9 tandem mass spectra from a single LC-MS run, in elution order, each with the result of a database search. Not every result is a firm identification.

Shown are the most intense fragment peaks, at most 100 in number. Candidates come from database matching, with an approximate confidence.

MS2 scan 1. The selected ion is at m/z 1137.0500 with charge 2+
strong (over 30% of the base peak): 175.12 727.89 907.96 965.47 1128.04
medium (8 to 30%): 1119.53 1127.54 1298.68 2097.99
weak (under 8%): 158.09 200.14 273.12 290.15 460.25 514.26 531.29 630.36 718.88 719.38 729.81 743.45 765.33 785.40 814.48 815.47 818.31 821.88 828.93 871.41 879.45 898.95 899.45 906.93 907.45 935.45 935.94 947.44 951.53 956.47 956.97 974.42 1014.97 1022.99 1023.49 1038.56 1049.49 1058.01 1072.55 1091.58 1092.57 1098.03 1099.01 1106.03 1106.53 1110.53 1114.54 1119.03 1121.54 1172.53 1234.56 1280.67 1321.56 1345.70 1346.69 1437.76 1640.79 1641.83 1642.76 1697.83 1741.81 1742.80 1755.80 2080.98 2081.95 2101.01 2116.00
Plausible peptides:
* NIDDGTSDRPYSHALVAGIDR isolated at M+1 (very likely)
Assigned peaks: {"158.09": "y1-NH3", "175.12": "y1", "200.14": "a2", "273.12": "y2-NH3", "290.15": "y2", "460.25": "y4", "514.26": "y5-NH3", "531.29": "y5", "630.36": "y6", "718.88": "y13-H2O^2+", "719.38": "y13-NH3^2+", "727.89": "y13^2+", "729.81": "b13^2+", "743.45": "y7", "765.33": "b14^2+", "785.40": "y14^2+", "814.48": "y8", "818.31": "b8", "821.88": "b15^2+", "828.93": "y15^2+", "871.41": "b16^2+", "879.45": "y16^2+", "898.95": "y17-H2O^2+", "899.45": "y17-NH3^2+", "906.93": "b17^2+", "907.96": "y17^2+", "935.45": "b18^2+", "951.53": "y9", "956.47": "y18-H2O^2+", "956.97": "y18-NH3^2+", "965.47": "y18^2+", "974.42": "b9", "1022.99": "y19^2+", "1023.49": "y19^2+ M+1", "1038.56": "y10", "1049.49": "b20^2+", "1127.54": "p-H2O^2+", "1128.04": "p-NH3^2+", "1280.67": "y12-H2O", "1298.68": "y12", "1321.56": "b12", "1437.76": "y13-NH3", "1642.76": "b15", "1741.81": "b16", "1742.80": "b16 M+1", "2080.98": "b20-NH3", "2097.99": "b20"}

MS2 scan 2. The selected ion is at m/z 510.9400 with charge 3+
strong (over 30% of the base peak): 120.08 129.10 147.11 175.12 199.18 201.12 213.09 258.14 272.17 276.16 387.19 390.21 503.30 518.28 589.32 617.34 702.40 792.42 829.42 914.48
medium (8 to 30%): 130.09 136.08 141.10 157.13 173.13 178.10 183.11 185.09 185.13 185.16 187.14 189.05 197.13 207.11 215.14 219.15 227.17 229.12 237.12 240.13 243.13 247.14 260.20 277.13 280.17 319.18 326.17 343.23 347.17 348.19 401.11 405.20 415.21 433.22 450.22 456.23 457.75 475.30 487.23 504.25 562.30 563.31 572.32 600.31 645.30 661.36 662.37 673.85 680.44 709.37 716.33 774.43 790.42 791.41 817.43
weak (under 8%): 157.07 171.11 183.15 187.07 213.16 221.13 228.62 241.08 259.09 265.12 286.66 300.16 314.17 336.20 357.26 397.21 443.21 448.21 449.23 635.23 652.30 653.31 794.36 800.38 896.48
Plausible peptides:
* (+42.01)-LAYINPDLALEEK (near certain)
Assigned peaks: {"129.10": "y1-H2O", "130.09": "y1-NH3", "136.08": "Imm-Y", "147.11": "y1", "258.14": "y2-H2O", "276.16": "y2", "300.16": "internal-DLA", "314.17": "internal-ALE", "326.17": "internal-PDL", "348.19": "internal-AYI", "387.19": "y3-H2O", "405.20": "y3", "457.75": "y8^2+", "518.28": "y4", "562.30": "y10-H2O^2+", "589.32": "y5", "702.40": "y6", "817.43": "y7", "896.48": "y8-H2O", "914.48": "y8"}

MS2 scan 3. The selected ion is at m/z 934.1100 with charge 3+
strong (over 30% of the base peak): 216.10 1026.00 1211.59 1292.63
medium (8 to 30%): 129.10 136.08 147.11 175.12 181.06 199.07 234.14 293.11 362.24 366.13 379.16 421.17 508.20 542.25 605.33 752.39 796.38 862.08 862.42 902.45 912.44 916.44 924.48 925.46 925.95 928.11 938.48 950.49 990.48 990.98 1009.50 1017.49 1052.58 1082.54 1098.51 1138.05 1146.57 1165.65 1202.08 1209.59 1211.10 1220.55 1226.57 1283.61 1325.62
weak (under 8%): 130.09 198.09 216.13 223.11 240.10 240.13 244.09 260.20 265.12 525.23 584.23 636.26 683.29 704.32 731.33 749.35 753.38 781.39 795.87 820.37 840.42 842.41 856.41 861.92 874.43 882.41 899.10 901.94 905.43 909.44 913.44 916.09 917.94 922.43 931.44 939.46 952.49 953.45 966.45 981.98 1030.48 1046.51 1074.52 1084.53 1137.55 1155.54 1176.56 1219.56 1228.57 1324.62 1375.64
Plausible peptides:
* SQYEQLAEQNRKDAEAWFNEKSK isolated at M+1 (very likely)
Assigned peaks: {"129.10": "y1-H2O", "130.09": "y1-NH3", "136.08": "Imm-Y", "147.11": "y1", "198.09": "b2-H2O", "199.07": "b2-NH3", "216.10": "b2", "216.13": "y2-H2O", "234.14": "y2", "244.09": "internal-NE", "265.12": "internal-YE-CO", "293.11": "internal-YE", "362.24": "y3", "379.16": "b3", "421.17": "internal-QYE", "508.20": "b4", "605.33": "y5", "636.26": "b5", "731.33": "b6-H2O", "749.35": "b6", "752.39": "y6", "795.87": "b13^2+", "796.38": "y13-NH3^2+", "820.37": "b7", "861.92": "y14^2+", "862.08": "y21^3+", "862.42": "y21^3+ M+1", "922.43": "b16-H2O^2+", "925.95": "y15^2+", "928.11": "p-NH3^3+", "931.44": "b16^2+", "938.48": "y7", "981.98": "y16-NH3^2+", "990.48": "y16^2+", "990.98": "y16^2+ M+1", "1009.50": "y8", "1017.49": "y17-NH3^2+", "1026.00": "y17^2+", "1082.54": "y18^2+", "1137.55": "y19-H2O^2+", "1138.05": "y19-NH3^2+", "1146.57": "y19^2+", "1202.08": "y20-H2O^2+", "1209.59": "y10", "1211.10": "y20^2+", "1211.59": "y20^2+ M+1", "1219.56": "b20^2+", "1283.61": "b21^2+", "1292.63": "y21^2+", "1324.62": "y11", "1325.62": "y11 M+1"}

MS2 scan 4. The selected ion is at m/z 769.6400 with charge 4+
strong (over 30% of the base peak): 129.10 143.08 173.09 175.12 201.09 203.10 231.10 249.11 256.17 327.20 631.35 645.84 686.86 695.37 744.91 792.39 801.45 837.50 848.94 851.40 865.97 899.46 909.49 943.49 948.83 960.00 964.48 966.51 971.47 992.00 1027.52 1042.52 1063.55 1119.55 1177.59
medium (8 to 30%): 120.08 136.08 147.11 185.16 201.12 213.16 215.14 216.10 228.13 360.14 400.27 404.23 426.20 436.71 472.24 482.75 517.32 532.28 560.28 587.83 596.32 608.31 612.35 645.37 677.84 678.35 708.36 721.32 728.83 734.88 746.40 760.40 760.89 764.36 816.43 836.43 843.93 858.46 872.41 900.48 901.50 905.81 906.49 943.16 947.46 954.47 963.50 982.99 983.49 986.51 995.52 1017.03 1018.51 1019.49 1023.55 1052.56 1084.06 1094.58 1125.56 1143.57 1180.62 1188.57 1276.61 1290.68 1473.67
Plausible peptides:
* TEELNREVATNSELVQSGKSEISELRR isolated at M+1 (very likely)
Assigned peaks: {"175.12": "y1", "203.10": "a2", "231.10": "b2", "360.14": "b3", "436.71": "b7^2+", "587.83": "y10^2+", "631.35": "y11^2+", "686.86": "y12-NH3^2+", "695.37": "y12^2+", "728.83": "b13-NH3^2+", "744.91": "y13^2+", "801.45": "y14^2+", "865.97": "y15^2+", "872.41": "b7", "900.48": "y16-H2O^2+", "905.81": "y24^3+", "909.49": "y16^2+", "948.83": "y25^3+", "966.51": "y17^2+", "971.47": "b8", "1017.03": "y18^2+", "1042.52": "b9", "1052.56": "y19^2+", "1125.56": "b10-H2O", "1143.57": "b10", "1473.67": "b13"}

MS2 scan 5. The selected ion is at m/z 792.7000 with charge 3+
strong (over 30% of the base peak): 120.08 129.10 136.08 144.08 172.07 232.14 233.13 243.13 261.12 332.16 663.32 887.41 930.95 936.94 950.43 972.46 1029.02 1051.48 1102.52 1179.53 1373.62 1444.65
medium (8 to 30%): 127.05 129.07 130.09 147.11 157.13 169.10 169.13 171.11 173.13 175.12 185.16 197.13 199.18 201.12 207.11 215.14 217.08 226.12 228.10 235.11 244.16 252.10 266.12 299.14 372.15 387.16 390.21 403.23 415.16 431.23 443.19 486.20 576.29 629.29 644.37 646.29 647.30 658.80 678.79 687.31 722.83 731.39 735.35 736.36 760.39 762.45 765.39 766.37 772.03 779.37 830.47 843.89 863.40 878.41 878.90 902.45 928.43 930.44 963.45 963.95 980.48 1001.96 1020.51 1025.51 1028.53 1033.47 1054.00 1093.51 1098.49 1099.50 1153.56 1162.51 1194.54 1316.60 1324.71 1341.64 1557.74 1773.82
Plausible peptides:
* (+43.01)-QPYAVSELAGHQTSAESWGTGR isolated at M+1 (likely)
* (+43.01)-Q(+0.98)PYAVSELAGHQTSAESWGTGR (long shot)
Assigned peaks (best match): {"129.07": "internal-AG", "136.08": "Imm-Y", "144.08": "a1", "171.11": "internal-AV", "172.07": "b1", "175.12": "y1", "207.11": "internal-YA-CO", "215.14": "internal-EL-CO", "217.08": "internal-SE", "232.14": "y2", "233.13": "internal-PY-CO", "235.11": "internal-YA", "243.13": "internal-EL", "252.10": "b2-NH3", "261.12": "internal-PY", "266.12": "internal-HQ", "332.16": "y6^2+", "390.21": "y4", "415.16": "b3-NH3", "431.23": "internal-PYAV", "486.20": "b4-NH3", "576.29": "y5", "646.29": "y6-NH3", "647.30": "internal-PYAVSE", "658.80": "y12^2+", "663.32": "y6", "687.31": "y13^2+", "722.83": "y14^2+", "735.35": "y21^3+", "779.37": "y15^2+", "843.89": "y16^2+", "863.40": "y8", "878.41": "y17-H2O^2+", "878.90": "y17-NH3^2+", "887.41": "y17^2+", "928.43": "y18-NH3^2+", "936.94": "y18^2+", "950.43": "y9", "963.45": "y19-H2O^2+", "963.95": "y19-NH3^2+", "972.46": "y19^2+", "1033.47": "y10-H2O", "1051.48": "y10", "1054.00": "y20^2+", "1093.51": "y21-H2O^2+", "1102.52": "y21^2+", "1162.51": "y11-NH3", "1179.53": "y11", "1316.60": "y12", "1373.62": "y13", "1444.65": "y14", "1557.74": "y15", "1773.82": "y17"}

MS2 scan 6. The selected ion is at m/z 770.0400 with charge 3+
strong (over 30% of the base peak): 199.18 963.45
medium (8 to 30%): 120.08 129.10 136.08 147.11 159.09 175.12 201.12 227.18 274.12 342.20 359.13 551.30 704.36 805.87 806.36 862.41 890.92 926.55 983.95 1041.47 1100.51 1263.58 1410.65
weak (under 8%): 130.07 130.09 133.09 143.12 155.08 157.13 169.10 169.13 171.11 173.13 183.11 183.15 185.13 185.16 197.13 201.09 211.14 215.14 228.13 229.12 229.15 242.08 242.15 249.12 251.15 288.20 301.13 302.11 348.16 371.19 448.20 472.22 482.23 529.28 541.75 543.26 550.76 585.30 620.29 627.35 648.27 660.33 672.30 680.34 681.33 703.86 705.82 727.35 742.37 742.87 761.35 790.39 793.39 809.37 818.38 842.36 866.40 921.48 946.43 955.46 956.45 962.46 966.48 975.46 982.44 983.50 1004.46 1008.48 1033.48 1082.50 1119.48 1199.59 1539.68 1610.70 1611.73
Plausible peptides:
* LIDWGLAEFYHPGQ(+0.98)EYNVR (near certain)
Assigned peaks: {"120.08": "Imm-F", "136.08": "Imm-Y", "143.12": "internal-GL-CO", "155.08": "internal-PG", "157.13": "internal-LA-CO", "159.09": "Imm-W", "171.11": "internal-GL", "175.12": "y1", "185.13": "internal-LA", "199.18": "a2", "201.09": "internal-AE", "201.12": "internal-ID-CO", "227.18": "b2", "229.12": "internal-ID", "242.15": "internal-GLA", "274.12": "internal-DW-CO", "301.13": "internal-YH", "302.11": "internal-DW", "342.20": "b3", "348.16": "internal-AEF", "359.13": "internal-DWG", "371.19": "internal-GLAE", "448.20": "internal-FYH", "472.22": "internal-IDWG", "482.23": "y8^2+", "541.75": "y9-H2O^2+", "550.76": "y9^2+", "551.30": "y4", "585.30": "b5", "680.34": "y5", "705.82": "y11^2+", "761.35": "y12-H2O^2+", "805.87": "y13^2+", "806.36": "y13^2+ M+1", "809.37": "y6", "862.41": "y14^2+", "866.40": "y7", "890.92": "y15^2+", "946.43": "y8-NH3", "963.45": "y8", "975.46": "y16-NH3^2+", "983.95": "y16^2+", "1041.47": "y17^2+", "1082.50": "y9-H2O", "1100.51": "y9", "1263.58": "y10", "1410.65": "y11", "1539.68": "y12", "1611.73": "b14-NH3"}

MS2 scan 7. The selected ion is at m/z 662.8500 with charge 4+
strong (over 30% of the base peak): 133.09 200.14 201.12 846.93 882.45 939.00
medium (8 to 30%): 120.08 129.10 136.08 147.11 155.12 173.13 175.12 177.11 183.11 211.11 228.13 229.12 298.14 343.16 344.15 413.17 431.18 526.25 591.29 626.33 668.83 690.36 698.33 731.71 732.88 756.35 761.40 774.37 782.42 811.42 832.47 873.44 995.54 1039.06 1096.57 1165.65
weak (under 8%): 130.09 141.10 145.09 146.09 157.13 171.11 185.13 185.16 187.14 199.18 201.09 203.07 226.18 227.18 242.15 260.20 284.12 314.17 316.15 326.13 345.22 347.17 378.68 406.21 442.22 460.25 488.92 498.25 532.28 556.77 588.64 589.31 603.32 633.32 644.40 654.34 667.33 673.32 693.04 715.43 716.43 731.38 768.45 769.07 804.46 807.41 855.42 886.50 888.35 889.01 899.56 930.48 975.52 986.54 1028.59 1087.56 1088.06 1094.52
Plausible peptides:
* NLDLDSIIAEVKAQYEEIANRSR isolated at M+1 (very likely)
Assigned peaks: {"136.08": "Imm-Y", "157.13": "internal-IA-CO", "173.13": "internal-SI-CO", "175.12": "y1", "183.11": "internal-SI-H2O", "185.13": "internal-IA", "199.18": "internal-II-CO", "200.14": "a2", "201.09": "internal-AE", "201.12": "internal-SI", "203.07": "internal-DS", "211.11": "b2-NH3", "227.18": "internal-II", "228.13": "b2", "229.12": "internal-LD", "298.14": "internal-LDS-H2O", "314.17": "internal-IAE", "316.15": "internal-LDS", "326.13": "b3-NH3", "343.16": "b3", "344.15": "internal-DLD", "431.18": "internal-DLDS", "488.92": "y12^3+", "588.64": "y15^3+", "626.33": "y16^3+", "633.32": "y10^2+", "668.83": "y11^2+", "693.04": "y18^3+", "731.38": "y19^3+", "731.71": "y19^3+ M+1", "732.88": "y12^2+", "769.07": "y20^3+", "782.42": "y13^2+", "807.41": "y21^3+", "846.93": "y14^2+", "882.45": "y15^2+", "930.48": "y16-NH3^2+", "939.00": "y16^2+", "986.54": "y17-H2O^2+", "995.54": "y17^2+", "1039.06": "y18^2+", "1087.56": "y19-H2O^2+", "1088.06": "y19-NH3^2+", "1096.57": "y19^2+"}

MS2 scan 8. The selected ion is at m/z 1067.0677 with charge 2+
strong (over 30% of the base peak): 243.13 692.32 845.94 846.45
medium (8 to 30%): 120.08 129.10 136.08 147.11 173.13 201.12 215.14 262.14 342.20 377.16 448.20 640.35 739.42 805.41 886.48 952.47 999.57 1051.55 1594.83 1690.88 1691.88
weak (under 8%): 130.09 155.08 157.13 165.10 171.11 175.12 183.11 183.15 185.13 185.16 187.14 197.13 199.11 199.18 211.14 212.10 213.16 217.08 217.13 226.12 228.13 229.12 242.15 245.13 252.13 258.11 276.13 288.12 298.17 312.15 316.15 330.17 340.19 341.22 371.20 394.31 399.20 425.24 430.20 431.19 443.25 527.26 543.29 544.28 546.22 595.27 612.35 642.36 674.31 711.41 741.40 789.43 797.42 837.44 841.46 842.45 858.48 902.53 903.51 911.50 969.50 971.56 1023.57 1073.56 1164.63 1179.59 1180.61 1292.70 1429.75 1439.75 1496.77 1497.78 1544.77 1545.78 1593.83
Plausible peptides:
* IQ(+0.98)VTPPGFQLVFLPFADDK (near certain)
Assigned peaks: {"120.08": "Imm-F", "129.10": "y1-H2O", "130.09": "y1-NH3", "147.11": "y1", "155.08": "internal-PG", "171.11": "internal-TP-CO", "173.13": "internal-VT-CO", "183.11": "internal-VT-H2O", "183.15": "internal-LP-CO", "185.16": "internal-LV-CO", "199.11": "internal-TP", "201.12": "internal-VT", "211.14": "internal-LP", "213.16": "internal-LV", "215.14": "a2", "217.13": "internal-PF-CO", "229.12": "internal-Q(+0.98)V", "242.15": "internal-QL", "243.13": "b2", "245.13": "internal-PF", "252.13": "internal-PPG", "262.14": "y2", "276.13": "internal-FQ", "298.17": "internal-VTP", "312.15": "internal-Q(+0.98)VT-H2O", "330.17": "internal-Q(+0.98)VT", "341.22": "internal-QLV", "342.20": "b3", "377.16": "y3", "399.20": "internal-PPGF", "425.24": "b4-H2O", "431.19": "internal-PFAD", "443.25": "b4", "448.20": "y4", "527.26": "internal-PPGFQ", "543.29": "internal-PGFQL", "546.22": "internal-PFADD", "595.27": "y5", "640.35": "internal-PPGFQL", "642.36": "internal-PGFQLV", "674.31": "y6-H2O", "692.32": "y6", "797.42": "y14^2+", "805.41": "y7", "837.44": "y15-NH3^2+", "845.94": "y15^2+", "846.45": "y15^2+ M+1", "952.47": "y8", "969.50": "b9", "1051.55": "y9", "1164.63": "y10", "1292.70": "y11", "1439.75": "y12", "1496.77": "y13", "1497.78": "y13 M+1", "1593.83": "y14", "1594.83": "y14 M+1", "1690.88": "y15", "1691.88": "y15 M+1"}

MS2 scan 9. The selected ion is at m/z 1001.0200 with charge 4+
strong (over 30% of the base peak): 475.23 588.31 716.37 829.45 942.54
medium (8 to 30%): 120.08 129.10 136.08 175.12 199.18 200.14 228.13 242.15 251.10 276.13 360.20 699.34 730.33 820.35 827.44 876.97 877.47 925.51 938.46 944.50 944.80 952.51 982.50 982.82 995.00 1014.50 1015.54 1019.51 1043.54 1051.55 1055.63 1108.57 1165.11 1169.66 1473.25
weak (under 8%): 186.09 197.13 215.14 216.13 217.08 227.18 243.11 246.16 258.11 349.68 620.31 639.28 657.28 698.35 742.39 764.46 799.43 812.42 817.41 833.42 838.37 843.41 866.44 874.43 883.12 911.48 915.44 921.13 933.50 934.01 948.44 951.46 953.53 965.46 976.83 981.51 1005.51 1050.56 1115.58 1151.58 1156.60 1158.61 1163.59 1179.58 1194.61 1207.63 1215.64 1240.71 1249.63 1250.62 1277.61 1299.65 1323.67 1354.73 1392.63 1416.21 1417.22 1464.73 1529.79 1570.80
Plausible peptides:
* DYSKYYKTIDDLKNQILNLTTDNANILLQIDNAR isolated at M+1 (very likely)
Assigned peaks: {"136.08": "Imm-Y", "175.12": "y1", "186.09": "internal-NA", "197.13": "internal-TI-H2O", "199.18": "internal-IL-CO", "200.14": "internal-LN-CO", "215.14": "internal-TI", "216.13": "internal-SK", "217.08": "internal-TD", "227.18": "internal-IL", "228.13": "internal-LN", "242.15": "internal-QI", "243.11": "internal-NQ", "246.16": "y2", "251.10": "a2", "349.68": "y6-H2O^2+", "360.20": "y3", "475.23": "y4", "588.31": "y5", "639.28": "b5-H2O", "657.28": "b5", "698.35": "y6-H2O", "699.34": "y6-NH3", "716.37": "y6", "812.42": "y7-NH3", "817.41": "b13^2+", "820.35": "b6", "827.44": "y15-H2O^2+", "829.45": "y7", "874.43": "b14^2+", "925.51": "y8-NH3", "938.46": "b15^2+", "942.54": "y8", "948.44": "b7", "982.50": "b25^3+", "995.00": "b16^2+", "1051.55": "b17^2+", "1055.63": "y9", "1108.57": "b18^2+", "1156.60": "b19-NH3^2+", "1165.11": "b19^2+", "1169.66": "y10", "1215.64": "b20^2+", "1240.71": "y11", "1277.61": "b10", "1323.67": "b22^2+", "1354.73": "y12", "1392.63": "b11", "1416.21": "b24^2+", "1464.73": "b25-NH3^2+", "1473.25": "b25^2+", "1529.79": "b26^2+", "1570.80": "y14"}

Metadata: The sample originates from Homo sapiens. Conditions of this sample: run type: fraction series; strain: HEK293; material: cells; dose: 250 µg peptide; fraction: 03. Peptides were generated by digestion with trypsin. Fragmented by HCD.